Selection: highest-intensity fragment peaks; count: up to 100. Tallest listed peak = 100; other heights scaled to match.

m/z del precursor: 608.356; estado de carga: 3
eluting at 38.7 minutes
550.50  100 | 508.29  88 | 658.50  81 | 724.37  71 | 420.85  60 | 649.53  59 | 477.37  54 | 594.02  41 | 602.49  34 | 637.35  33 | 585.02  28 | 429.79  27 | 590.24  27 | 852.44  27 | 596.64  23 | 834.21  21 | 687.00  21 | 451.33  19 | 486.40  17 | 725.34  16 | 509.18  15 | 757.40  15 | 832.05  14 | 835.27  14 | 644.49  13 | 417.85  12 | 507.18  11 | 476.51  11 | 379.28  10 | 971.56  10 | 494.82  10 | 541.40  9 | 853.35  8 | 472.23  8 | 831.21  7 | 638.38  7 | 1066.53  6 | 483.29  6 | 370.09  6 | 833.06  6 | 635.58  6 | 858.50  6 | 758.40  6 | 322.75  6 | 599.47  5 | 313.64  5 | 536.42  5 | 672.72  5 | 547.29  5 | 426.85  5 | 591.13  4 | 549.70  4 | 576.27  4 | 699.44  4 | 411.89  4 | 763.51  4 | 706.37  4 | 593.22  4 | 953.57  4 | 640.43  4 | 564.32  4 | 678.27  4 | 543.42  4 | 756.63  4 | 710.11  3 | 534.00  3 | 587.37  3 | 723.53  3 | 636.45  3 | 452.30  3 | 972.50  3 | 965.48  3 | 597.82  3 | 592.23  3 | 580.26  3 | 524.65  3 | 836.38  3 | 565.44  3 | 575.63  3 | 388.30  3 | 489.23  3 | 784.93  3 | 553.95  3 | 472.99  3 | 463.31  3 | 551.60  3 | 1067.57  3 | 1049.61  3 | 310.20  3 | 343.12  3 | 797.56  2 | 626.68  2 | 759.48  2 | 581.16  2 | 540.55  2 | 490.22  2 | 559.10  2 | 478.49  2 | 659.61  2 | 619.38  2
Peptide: [TMTpro]-THTITIQSEGK[TMTpro]
Est. probability: 99%
Modifications: a TMTpro tag on the N-terminus and a TMTpro tag on K11
Elemental formula: C67[13C]14H137N17[15N]4O25
Matched intensity: 74%
Bond coverage: 8 of 10
Protein: Chromodomain-helicase-DNA-binding protein 6 (CHD6, Q8TD26)
Protein positions: 987-997
Species: Homo sapiens
Peak labels: y1 451.33; y2 508.29; y3 637.35; y4 724.37; y5 852.44; y6 965.48; y6 2+ 483.29; y7 1066.53; y8 2+ 590.24; b4 757.40; b4 2+ 379.28; b5 858.50; b5 2+ 429.79; b6 971.56; b6 2+ 486.40; b7 2+ 550.50; b8 2+ 594.02; b9 2+ 658.50; b10 2+ 687.00; y3-H2O 619.38; y4-H2O 706.37; y5-H2O 2+ 417.85; b5-H2O 2+ 420.85; b6-H2O 2+ 477.37; b7-H2O 2+ 541.40; b8-H2O 2+ 585.02; b9-H2O 2+ 649.53; p-H2O 3+ 602.49; y1 M+1 452.30; y2 M+1 509.18; y3 M+1 638.38; y4 M+1 725.34; b4 M+1 758.40; y5 M+1 853.35; b6 M+1 972.50; y7 M+1 1067.57

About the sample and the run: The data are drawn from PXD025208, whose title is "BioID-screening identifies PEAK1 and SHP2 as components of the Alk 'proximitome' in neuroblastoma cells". The sample comes from Homo sapiens. The sample: strain: neuroblastoma cell line expressing inducible ALK-BirA*; material: cells; extract: streptavidin pull-down of biotinylated proteins. Protease: trypsin. The instrument was Orbitrap Fusion Lumos, and the fragmentation method was CID. MS2 resolution: low (0.5 m/z tolerance).